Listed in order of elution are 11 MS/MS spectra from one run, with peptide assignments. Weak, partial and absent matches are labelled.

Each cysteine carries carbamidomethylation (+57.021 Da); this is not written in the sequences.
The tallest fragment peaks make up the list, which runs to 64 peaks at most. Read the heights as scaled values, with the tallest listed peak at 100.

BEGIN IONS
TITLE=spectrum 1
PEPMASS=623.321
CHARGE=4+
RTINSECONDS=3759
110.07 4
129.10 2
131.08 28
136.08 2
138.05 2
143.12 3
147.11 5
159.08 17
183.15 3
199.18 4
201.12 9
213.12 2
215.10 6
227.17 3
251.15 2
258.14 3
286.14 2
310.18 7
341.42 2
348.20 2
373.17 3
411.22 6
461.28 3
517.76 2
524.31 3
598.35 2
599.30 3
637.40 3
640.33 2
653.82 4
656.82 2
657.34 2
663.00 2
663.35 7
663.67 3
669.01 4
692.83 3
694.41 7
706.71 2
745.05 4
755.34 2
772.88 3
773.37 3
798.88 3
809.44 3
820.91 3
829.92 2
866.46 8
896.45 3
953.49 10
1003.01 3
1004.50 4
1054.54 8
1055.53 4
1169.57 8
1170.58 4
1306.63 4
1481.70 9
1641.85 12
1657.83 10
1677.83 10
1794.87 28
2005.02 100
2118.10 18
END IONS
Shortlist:
- SAVDLPIHLHTHDTSGN(deam)GLLTYK (confidence 99%)
Formula: C110H172N30O36; Monoisotopic mass: 2489.2551 Da; Cleavages seen: 19 of 22
What each peak is: y18 2005.02, y16 1794.87, a2 131.08, y19 2118.10, b2 159.08, y9 953.49, y15 1657.83, y10 1054.54, y8 866.46, y11 1169.57, y2 310.18, y6 694.41, y3 411.22, VD internal 215.10, y1 147.11, y18(3+) 669.01, y12 1306.63, y20(3+) 745.05, y12(2+) 653.82, LL-28 internal 199.18, Imm-H 110.07, y4 524.31, y14(2+) 772.88, y7 809.44, b4 373.17, b3 258.14, y18(2+) 1003.01, LL internal 227.17, y5 637.40, PIH internal 348.20, y1-18 129.10, y19(3+) 706.71, PIHLH internal 598.35, Imm-Y 136.08, IH internal 251.15, AVD internal 286.14

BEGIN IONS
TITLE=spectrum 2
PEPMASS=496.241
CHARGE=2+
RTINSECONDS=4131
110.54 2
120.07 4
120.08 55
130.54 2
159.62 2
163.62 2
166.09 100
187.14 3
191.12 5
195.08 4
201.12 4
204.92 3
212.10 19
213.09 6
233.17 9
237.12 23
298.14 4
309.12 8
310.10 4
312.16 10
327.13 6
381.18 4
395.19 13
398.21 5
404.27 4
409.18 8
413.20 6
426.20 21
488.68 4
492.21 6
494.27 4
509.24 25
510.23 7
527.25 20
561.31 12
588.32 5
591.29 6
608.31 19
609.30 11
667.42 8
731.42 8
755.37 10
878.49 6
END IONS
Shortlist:
- NPDVTVEAF (confidence 99%)
Formula: C44H66N10O16; Monoisotopic mass: 990.4658 Da; Cleavages seen: 6 of 8
What each peak is: y1 166.09, Imm-F 120.08, b5-18 509.24, y2 237.12, b4 426.20, b5 527.25, b2 212.10, b6-18 608.31, b7 755.37, PDV internal 312.16, b4-17 409.18, b3-18 309.12, PD internal 213.09, b3 327.13, PDVT internal 413.20, a4 398.21, VT internal 201.12, b2-17 195.08, b3-17 310.10

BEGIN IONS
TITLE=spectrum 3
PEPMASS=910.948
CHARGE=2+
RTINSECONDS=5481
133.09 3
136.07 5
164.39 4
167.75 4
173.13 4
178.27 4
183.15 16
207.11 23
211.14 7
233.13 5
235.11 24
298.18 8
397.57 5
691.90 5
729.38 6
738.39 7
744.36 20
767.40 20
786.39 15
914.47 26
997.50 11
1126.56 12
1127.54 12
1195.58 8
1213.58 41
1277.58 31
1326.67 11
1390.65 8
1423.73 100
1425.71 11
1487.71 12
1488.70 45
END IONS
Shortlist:
- AYVPLSEM(ox)FGYATSLR (confidence 90%)
Formula: C83H125N19O25S; Monoisotopic mass: 1819.8815 Da; Cleavages seen: 6 of 15
What each peak is: y13-64 1423.73, y11-64 1213.58, y11 1277.58, y8 914.47, b2 235.11, a2 207.11, y7 767.40, y13(2+) 744.36, y13 1487.71, y10-64 1126.56, y12-64 1326.67, y12 1390.65, PLS internal 298.18, Imm-Y 136.07

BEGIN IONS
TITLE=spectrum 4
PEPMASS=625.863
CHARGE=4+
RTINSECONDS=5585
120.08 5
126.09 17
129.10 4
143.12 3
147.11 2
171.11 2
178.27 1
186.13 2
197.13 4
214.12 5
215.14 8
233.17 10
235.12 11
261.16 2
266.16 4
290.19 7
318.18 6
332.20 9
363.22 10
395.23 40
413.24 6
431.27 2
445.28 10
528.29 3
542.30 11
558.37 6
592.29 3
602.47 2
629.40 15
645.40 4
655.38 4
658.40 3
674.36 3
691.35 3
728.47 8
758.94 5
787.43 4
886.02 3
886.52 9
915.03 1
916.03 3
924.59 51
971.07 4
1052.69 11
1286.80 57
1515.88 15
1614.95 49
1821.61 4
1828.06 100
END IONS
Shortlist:
- EIK(ac)FIGGVVNDPHKPVVAILGGAK (confidence 80%)
- (ac)-EIKFIGGVVNDPHKPVVAILGGAK (confidence 5%)
What each peak is (first sequence): y19 1828.06, y13 1286.80, y10 924.59, y16 1614.95, b3-18 395.23, Imm-K(ac)-17 126.09, y15 1515.88, y7 629.40, y11 1052.69, b4-18 542.30, PH internal 235.12, y5 445.28, FI-28 internal 233.17, PHK internal 363.22, b8 886.52, y4 332.20, y8 728.47, a2 215.14, K(ac)F-28 internal 290.19, y6 558.37, b3 413.24, K(ac)F internal 318.18, VN internal 214.12, Imm-F 120.08, b7 787.43, b5-18 655.38, y20(2+) 971.07, y1-18 129.10, HK internal 266.16, PV internal 197.13, y18(2+) 886.02, PHKPVV internal 658.40, Imm-K(ac) 143.12, IK(ac)F internal 431.27, FI internal 261.16, IG internal 171.11, y1 147.11, VN-28 internal 186.13

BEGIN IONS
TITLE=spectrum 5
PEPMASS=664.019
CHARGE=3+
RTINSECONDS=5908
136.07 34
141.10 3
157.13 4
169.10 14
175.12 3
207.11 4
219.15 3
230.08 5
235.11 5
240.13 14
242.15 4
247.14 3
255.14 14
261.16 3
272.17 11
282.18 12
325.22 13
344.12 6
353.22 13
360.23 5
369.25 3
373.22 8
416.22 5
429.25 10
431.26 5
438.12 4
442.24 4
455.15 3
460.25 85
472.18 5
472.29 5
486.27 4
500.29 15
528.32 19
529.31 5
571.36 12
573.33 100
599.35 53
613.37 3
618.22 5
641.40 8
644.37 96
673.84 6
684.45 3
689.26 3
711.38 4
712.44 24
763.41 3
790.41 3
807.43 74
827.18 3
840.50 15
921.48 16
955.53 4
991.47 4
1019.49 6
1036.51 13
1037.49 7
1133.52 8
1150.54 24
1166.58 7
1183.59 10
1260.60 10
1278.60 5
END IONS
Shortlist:
- APAIFVIQNN(deam)NYAISTPR (confidence 80%)
- APAIFVIQN(deam)NNYAISTPR (confidence 15%)
What each peak is (first sequence): y5 573.33, y6 644.37, y4 460.25, y7 807.43, b6 599.35, Imm-Y 136.07, y10 1150.54, b7 712.44, PAIFV internal 528.32, y8 921.48, b5 500.29, b8 840.50, b2 169.10, b3 240.13, y2-17 255.14, y9 1036.51, b4 353.22, a4 325.22, a6 571.36, PAI internal 282.18, y2 272.17, y11-18 1260.60, PAIF internal 429.25, y10-17 1133.52, y3 373.22, PAIFVI internal 641.40, b11-17 1166.58, NN(deam)N internal 344.12, y11 1278.60, AIFV internal 431.26, a5 472.29, NN(deam) internal 230.08, IFV internal 360.23, YA internal 235.11, y4-18 442.24, IQ internal 242.15, YA-28 internal 207.11, y1 175.12, a7 684.45, FV-28 internal 219.15, FV internal 247.14, a2 141.10, IF internal 261.16, y7-17 790.41

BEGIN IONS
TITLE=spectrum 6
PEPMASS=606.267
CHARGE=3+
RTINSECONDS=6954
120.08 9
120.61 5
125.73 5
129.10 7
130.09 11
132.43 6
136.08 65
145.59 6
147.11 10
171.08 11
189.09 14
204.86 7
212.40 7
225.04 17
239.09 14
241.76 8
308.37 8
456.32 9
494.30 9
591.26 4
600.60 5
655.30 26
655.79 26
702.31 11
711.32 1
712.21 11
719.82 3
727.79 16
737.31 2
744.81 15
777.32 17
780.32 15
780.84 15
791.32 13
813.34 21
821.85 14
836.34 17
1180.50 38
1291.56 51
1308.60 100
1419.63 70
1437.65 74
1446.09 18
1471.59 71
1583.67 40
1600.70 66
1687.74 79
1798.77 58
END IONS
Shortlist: unassigned

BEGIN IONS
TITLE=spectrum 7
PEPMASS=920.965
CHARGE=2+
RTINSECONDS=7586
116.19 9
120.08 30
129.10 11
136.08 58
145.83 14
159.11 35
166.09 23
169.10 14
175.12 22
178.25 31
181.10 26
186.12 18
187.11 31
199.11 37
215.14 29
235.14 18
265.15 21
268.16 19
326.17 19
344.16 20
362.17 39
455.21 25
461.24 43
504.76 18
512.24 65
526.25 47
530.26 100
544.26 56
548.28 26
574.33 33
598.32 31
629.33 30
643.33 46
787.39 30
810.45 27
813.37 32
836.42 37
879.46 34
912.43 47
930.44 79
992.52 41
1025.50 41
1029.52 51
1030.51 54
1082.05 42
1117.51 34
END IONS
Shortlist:
- EITEAVTEGVPTYVSVF (confidence 90%)
Formula: C84H129N17O29; Monoisotopic mass: 1839.9142 Da; Cleavages seen: 5 of 16
What each peak is: b9 930.44, Imm-Y 136.08, b5 544.26, b5-18 526.25, b6 643.33, VPTY internal 461.24, PTY internal 362.17, Imm-F 120.08, a2 215.14, b4-18 455.21, y1 166.09, y2 265.15, PTY-18 internal 344.16, b3-18 326.17

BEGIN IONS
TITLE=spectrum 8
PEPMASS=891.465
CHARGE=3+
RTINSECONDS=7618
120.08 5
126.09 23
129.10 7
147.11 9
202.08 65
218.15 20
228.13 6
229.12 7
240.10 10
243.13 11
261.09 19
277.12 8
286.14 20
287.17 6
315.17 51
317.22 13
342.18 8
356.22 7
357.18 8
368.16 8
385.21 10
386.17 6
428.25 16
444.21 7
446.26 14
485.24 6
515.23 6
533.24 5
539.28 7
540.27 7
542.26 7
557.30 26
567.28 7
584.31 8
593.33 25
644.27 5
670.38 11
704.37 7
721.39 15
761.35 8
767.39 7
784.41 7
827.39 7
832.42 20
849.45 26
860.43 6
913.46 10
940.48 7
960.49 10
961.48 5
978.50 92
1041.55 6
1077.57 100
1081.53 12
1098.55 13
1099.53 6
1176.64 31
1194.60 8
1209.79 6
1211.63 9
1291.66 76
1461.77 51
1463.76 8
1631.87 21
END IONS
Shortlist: unassigned

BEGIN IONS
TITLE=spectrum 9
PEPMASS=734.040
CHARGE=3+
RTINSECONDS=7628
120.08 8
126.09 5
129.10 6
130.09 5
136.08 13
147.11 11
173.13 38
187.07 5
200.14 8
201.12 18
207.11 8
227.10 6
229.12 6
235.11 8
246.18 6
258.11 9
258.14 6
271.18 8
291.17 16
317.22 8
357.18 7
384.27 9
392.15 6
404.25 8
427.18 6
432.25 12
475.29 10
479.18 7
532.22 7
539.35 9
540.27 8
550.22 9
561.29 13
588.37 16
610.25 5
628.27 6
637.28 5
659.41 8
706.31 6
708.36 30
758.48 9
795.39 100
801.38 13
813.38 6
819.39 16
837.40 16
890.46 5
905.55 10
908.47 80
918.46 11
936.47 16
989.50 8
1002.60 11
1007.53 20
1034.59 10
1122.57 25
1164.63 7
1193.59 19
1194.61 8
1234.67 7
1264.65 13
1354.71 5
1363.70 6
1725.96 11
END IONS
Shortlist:
- SLGEYSSLVAADVLSFEDAVK (confidence 99%)
Formula: C98H154N22O35; Monoisotopic mass: 2199.0947 Da; Cleavages seen: 15 of 20
What each peak is: y7 795.39, y8 908.47, a2 173.13, y6 708.36, y10 1122.57, y9 1007.53, b2 201.12, b8-18 819.39, b9 936.47, b8 837.40, y12 1264.65, y5 561.29, Imm-Y 136.08, y4 432.25, y1 147.11, b9-18 918.46, AAD internal 258.11, SF internal 235.11, b10-18 989.50, SF-28 internal 207.11, Imm-F 120.08, y3 317.22, VAAD internal 357.18, SFED internal 479.18, y2 246.18, b7-18 706.31, FED internal 392.15, y13 1363.70, b3 258.14, y1-18 129.10, y8-18 890.46, GE internal 187.07, y1-17 130.09, b6 637.28

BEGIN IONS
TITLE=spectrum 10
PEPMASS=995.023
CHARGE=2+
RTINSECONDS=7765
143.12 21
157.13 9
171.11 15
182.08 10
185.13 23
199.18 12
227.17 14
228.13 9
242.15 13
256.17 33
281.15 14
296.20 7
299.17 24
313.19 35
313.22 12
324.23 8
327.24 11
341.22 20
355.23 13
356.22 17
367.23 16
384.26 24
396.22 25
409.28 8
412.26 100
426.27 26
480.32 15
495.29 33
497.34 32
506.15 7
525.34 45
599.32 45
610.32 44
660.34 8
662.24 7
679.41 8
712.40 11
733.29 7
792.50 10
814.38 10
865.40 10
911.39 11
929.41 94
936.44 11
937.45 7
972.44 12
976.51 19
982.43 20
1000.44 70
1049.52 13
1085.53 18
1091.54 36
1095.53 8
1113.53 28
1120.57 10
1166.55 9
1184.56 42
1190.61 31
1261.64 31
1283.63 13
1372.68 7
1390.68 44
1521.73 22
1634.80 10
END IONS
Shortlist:
- AIAVGIPGIQVDGM(ox)DALAVY (confidence 90%)
Formula: C89H145N21O28S; Monoisotopic mass: 1988.0289 Da; Cleavages seen: 9 of 19
What each peak is: b5 412.26, b6 525.34, b3 256.17, a6 497.34, a5 384.26, b2 185.13, y2 281.15, b4 355.23, a4 327.24, y16 1634.80, b9 792.50, y1 182.08, a2 157.13, b8 679.41

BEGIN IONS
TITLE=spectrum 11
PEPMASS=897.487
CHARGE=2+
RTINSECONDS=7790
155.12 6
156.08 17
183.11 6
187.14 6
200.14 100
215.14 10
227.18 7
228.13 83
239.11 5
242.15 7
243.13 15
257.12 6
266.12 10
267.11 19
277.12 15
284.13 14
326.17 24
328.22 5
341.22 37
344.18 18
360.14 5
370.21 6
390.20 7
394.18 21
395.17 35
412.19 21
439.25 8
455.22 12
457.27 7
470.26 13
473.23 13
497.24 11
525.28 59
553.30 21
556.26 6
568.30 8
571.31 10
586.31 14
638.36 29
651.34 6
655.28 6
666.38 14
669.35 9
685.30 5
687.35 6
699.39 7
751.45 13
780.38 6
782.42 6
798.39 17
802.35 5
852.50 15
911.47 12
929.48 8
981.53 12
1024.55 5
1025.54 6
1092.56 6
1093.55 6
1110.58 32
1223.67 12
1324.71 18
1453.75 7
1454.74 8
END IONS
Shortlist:
- NIIETIEETLIIQQH (confidence 99%)
Formula: C79H132N20O27; Monoisotopic mass: 1792.9571 Da; Cleavages seen: 13 of 14
What each peak is: a2 200.14, b2 228.13, y4 525.28, b3 341.22, y3-17 395.17, y9 1110.58, y5 638.36, IET-18 internal 326.17, y3 412.19, y3-18 394.18, b5-18 553.30, y2-17 267.11, y11 1324.71, IET internal 344.18, y1 156.08, y7 852.50, IE internal 243.13, b6-18 666.38, y2 284.13, ETIE internal 473.23, y6 751.45, b4 470.26, y8 981.53, y10 1223.67, b5 571.31, y2-18 266.12, TI internal 215.14, y12 iso1 1454.74, IIET internal 457.27, II internal 227.18, y12 1453.75, IQ internal 242.15, IQQ internal 370.21, QQ internal 257.12, y9-18 1092.56, TI-28 internal 187.14, y9-17 1093.55, EET internal 360.14, TLI internal 328.22

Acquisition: Source species: Staphylococcus aureus. The enzyme used for digestion was trypsin. The measurements were made on Orbitrap Fusion Lumos.